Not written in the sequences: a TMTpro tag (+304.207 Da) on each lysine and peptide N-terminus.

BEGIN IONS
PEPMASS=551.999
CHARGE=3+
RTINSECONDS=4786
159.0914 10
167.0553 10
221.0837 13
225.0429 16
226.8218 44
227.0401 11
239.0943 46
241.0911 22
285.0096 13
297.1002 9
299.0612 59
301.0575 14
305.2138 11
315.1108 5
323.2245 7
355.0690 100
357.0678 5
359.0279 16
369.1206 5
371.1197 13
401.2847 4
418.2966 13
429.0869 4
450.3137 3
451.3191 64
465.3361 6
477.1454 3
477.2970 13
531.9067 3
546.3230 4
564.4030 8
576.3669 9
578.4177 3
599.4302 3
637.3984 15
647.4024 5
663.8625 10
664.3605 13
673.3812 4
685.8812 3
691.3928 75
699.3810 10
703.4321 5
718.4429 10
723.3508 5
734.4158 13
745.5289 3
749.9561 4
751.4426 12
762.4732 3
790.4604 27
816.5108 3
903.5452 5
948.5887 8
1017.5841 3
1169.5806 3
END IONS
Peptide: ATVN[Deamidated]VLNWK 0.99
Chemical formula: C64[13C]14H126N14[15N]4O20
Calculated mass: 1652.9747 Da
Backbone bonds with an ion: 7 of 8
Source protein: Large ribosomal subunit protein uL4 (rplD, P61061)
Location: 2-10
Species: Bdellovibrio bacteriovorus
Peak labels:
  159.0914 W immonium
  305.2138 whole tag
  451.3191 y1
  477.2970 b2
  546.3230 parent-NH3+++
  576.3669 b3
  637.3984 y2
  673.3812 b4-H2O
  691.3928 b4
  734.4158 y3-NH3
  751.4426 y3
  790.4604 b5
  903.5452 b6
  1017.5841 b7

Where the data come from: Digestion: trypsin. MS instrument: Orbitrap Fusion Lumos.